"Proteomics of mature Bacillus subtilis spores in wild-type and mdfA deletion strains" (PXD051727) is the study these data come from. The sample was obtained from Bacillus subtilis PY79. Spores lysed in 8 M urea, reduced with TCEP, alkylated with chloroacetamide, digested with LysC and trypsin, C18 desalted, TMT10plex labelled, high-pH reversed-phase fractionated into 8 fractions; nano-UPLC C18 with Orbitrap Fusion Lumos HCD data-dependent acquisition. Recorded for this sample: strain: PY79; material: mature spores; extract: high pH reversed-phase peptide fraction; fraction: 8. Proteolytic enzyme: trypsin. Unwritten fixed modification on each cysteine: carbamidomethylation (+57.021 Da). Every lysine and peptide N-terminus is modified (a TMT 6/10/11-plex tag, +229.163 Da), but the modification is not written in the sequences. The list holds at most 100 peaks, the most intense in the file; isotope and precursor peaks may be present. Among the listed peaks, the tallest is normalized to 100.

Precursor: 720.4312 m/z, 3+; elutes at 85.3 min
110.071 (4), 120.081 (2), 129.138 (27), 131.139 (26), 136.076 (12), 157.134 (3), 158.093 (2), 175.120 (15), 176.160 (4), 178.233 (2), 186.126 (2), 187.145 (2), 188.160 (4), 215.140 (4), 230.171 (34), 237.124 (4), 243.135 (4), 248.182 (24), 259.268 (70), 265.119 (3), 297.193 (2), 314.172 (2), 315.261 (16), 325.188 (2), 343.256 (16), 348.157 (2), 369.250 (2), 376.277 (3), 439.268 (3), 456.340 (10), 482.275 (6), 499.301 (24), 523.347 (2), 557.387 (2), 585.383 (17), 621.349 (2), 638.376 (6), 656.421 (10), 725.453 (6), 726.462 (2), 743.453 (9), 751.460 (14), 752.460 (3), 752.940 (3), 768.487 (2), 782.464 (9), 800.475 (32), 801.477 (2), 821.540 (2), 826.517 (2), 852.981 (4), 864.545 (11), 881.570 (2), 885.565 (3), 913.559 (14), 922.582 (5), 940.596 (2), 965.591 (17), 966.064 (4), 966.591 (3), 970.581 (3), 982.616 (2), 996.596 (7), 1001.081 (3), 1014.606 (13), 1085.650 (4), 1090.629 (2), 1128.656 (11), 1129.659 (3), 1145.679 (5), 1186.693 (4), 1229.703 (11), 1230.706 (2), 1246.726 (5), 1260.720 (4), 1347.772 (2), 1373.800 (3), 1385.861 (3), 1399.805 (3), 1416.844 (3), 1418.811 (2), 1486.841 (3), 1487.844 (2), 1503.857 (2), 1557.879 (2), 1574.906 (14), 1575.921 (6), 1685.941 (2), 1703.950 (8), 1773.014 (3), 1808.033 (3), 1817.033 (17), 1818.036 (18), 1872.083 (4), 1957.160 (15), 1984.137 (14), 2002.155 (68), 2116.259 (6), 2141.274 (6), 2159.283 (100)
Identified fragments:
175.120,y1 +R
499.301,y5
768.487,y7 +IR
881.570,y8 +I
982.616,y9 +T
1145.679,y10 +Y
1246.726,y11 +T
1416.844,y13 +GL
1503.857,y14 +S
1574.906,y15 +A
1703.950,y16 +E
1817.033,y17 +L
343.256,b1 +I
456.340,b2 +L
585.383,b3 +E
656.421,b4 +A
743.453,b5 +S
800.475,b6 +G
913.559,b7 +L
1014.606,b8 +T
1872.083,b16
158.093,y1-NH3
482.275,y5-NH3
638.376,y6-NH3
751.460,y7-NH3
864.545,y8-NH3
965.591,y9-NH3
1128.656,y10-NH3
1229.703,y11-NH3
1399.805,y13-NH3
1486.841,y14-NH3
1557.879,y15-NH3
1685.941,y16-H2O
782.464,b6-H2O
996.596,b8-H2O
1373.800,b11-H2O
315.261,a1
557.387,a3
885.565,a7
2159.283,precursor
187.145,LT-CO internal
215.140,LT internal
237.124,TY-CO internal
243.135,LE internal
265.119,TY internal
314.172,LEA internal
325.188,PGGL internal
136.076,imm(Y)
230.171,tag ion
129.138,reporter
131.139,reporter
752.460,y7-NH3 iso1
801.477,b6 iso1
966.591,y9-NH3 iso1
1129.659,y10-NH3 iso1
1230.706,y11-NH3 iso1
1487.844,y14-NH3 iso1
1575.921,y15 iso1
1818.036,y17 iso1
Interpretation: ILEASGLTYTIIRPGGLR
Probability: 99%
Mods: only the fixed ones; Chemical formula: C95[13C]4H168N25[15N]O27; Calculated mass: 2158.2677 Da; Error: +1.9 ppm; Explained intensity: 67%; Backbone bonds with an ion: 14 of 17; From protein: Uncharacterized sugar epimerase YhfK (yhfK, O07609); Position in protein: 139-156; Residues whose order the peaks leave open: I12-R13, P14-G16